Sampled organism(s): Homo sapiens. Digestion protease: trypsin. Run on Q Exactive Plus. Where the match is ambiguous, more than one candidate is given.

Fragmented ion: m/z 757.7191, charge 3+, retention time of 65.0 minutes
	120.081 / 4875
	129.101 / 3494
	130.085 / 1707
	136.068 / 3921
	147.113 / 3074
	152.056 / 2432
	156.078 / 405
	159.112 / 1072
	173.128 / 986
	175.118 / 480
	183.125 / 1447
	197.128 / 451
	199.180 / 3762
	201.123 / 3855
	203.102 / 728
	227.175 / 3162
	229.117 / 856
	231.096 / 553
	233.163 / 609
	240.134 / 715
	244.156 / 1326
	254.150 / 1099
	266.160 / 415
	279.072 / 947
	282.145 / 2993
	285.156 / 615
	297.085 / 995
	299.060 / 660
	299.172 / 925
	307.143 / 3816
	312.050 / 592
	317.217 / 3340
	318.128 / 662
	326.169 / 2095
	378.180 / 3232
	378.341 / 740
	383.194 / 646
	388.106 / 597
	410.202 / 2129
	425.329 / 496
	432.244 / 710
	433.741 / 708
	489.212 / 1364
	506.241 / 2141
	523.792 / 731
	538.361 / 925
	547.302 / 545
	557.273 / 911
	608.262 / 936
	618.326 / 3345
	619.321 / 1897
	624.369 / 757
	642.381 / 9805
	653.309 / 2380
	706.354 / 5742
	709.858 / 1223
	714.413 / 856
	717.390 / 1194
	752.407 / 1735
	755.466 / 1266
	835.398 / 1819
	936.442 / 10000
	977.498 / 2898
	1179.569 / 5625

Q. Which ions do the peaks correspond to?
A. 147.113 is y1+, 317.217 is y3+, 159.112 is y3++, 432.244 is y4+, 642.381 is y6+, 755.466 is y7+, 282.145 is b3+, 410.202 is b4+, 557.273 is b5+, 129.101 is y1-H2O+, 130.085 is y1-NH3+, 624.369 is y6-H2O+, 752.407 is y14-H3PO4++, 653.309 is b12-H3PO4++, 709.858 is b13-H3PO4++, 254.150 is a3+, 299.172 is internal-AVQ, 326.169 is internal-PLD, 383.194 is internal-PLDG, 120.081 is imm F

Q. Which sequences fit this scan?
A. [-17.0265]-QAVQFIHKDS[+79.9663]ADLLPLDGLK [0.99]

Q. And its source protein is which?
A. Nuclear receptor-interacting protein 3 (NRIP3, Q9NQ35), residues 31 to 50.

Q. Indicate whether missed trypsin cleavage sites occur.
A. 1; cleavage was missed after K8.

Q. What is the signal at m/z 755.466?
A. m/z 755.466 is y7+: the last 7 residues (LPLDGLK), charge 1+.

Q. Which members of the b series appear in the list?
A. b3, b4 and b5.